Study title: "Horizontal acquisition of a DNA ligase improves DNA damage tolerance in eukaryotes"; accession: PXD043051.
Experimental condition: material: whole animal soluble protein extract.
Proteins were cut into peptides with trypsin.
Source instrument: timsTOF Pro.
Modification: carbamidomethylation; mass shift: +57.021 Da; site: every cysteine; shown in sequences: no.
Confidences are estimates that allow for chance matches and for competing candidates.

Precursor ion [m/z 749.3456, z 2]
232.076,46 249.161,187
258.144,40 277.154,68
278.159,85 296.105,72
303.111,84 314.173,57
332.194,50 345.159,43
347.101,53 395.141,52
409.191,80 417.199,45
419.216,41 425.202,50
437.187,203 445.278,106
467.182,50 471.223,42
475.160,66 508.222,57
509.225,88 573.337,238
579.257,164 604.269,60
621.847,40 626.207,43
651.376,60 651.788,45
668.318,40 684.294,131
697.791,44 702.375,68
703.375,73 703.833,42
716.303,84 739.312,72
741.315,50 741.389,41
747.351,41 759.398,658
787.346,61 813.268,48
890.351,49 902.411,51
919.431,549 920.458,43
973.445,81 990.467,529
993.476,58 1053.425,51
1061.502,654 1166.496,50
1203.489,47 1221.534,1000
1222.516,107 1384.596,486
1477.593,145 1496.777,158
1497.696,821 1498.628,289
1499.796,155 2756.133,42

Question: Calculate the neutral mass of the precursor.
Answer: With 1.00728 as the proton mass, (m/z − 1.00728) × 2 = 1496.677 Da.

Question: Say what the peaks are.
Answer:
332.194: y3
445.278: y4
573.337: y5
702.375: y6
759.398: y7
919.431: y8
990.467: y9
1061.502: y10
1221.534: y11
1384.596: y12
277.154: b2
437.187: b3
508.222: b4
579.257: b5
1166.496: b10
741.389: y7-18
902.411: y8-17
973.445: y9-17
684.294: y12-17^2
249.161: a2
409.191: a3
232.076: int. CA
303.111: int. CAA
347.101: int. CGE
395.141: int. YCA
475.160: int. CGEQ

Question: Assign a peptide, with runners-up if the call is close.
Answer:
  IYCAACGEQLQGK (99%)

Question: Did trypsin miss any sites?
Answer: Zero missed sites.